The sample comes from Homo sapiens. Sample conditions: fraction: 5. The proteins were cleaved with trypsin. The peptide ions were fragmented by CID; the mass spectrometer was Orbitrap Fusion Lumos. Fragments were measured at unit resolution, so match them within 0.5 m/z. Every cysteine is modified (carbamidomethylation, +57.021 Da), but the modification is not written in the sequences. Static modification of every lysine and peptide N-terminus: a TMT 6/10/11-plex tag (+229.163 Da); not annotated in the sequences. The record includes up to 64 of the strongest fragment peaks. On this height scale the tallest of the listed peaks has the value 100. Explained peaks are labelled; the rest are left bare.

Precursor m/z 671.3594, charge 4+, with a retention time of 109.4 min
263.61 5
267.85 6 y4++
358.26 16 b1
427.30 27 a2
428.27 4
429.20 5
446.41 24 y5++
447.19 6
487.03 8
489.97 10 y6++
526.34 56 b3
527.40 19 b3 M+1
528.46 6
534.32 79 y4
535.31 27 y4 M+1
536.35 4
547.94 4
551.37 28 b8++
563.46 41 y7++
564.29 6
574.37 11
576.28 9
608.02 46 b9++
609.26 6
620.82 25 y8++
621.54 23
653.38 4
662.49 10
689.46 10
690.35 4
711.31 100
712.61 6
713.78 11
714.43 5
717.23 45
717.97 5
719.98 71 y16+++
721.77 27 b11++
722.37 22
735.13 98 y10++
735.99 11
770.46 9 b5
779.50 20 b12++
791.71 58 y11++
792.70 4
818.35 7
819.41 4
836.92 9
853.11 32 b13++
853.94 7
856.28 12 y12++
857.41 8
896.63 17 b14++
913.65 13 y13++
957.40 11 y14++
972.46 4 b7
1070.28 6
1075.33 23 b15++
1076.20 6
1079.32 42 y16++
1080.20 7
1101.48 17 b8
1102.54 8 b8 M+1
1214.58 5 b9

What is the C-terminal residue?
Arginine (R)

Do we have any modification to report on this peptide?
None.

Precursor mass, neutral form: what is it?
2681.408 Da, which is the difference m/z − 1.00728 multiplied by 4.

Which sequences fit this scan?
1. QPAPFSDEIEVDFSKPYVR, probability 0.99